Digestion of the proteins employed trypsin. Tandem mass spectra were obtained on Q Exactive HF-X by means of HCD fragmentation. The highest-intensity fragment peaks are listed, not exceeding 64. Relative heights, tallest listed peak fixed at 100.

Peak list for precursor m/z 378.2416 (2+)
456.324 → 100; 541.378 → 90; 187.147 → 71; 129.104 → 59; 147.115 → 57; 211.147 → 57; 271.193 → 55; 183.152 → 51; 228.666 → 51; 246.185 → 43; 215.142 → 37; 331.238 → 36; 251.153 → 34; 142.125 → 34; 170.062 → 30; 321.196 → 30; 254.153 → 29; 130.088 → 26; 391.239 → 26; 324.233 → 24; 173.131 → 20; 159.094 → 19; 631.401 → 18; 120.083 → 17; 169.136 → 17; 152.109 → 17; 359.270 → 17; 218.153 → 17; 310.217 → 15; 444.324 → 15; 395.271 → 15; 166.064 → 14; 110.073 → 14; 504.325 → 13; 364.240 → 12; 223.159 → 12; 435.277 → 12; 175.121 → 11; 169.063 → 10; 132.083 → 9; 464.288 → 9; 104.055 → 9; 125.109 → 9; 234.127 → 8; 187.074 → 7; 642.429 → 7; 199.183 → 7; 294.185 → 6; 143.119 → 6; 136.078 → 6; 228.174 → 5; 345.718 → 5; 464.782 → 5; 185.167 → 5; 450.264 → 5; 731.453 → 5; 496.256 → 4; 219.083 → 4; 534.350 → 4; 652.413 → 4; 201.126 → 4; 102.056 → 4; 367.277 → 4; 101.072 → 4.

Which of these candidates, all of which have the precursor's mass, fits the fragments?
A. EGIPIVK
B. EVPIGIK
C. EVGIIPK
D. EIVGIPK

A, that is, EGIPIVK.

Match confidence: 0.99
Peak identities: a1 (102.056); y1-H2O (129.104); y1-NH3 (130.088); y1 (147.115); b2-H2O (169.063); b2 (187.074); y2-H2O (228.174); y4^2 (228.666); y2 (246.185); int PIV (310.217); int IPI (324.233); y3 (359.270); y4 (456.324)
Probably co-isolated: LTPILAK (2+, m/z 378.26): b2 (215.142); y2 (218.153); y3 (331.238); y4 (444.324); y5 (541.378); y6 (642.429)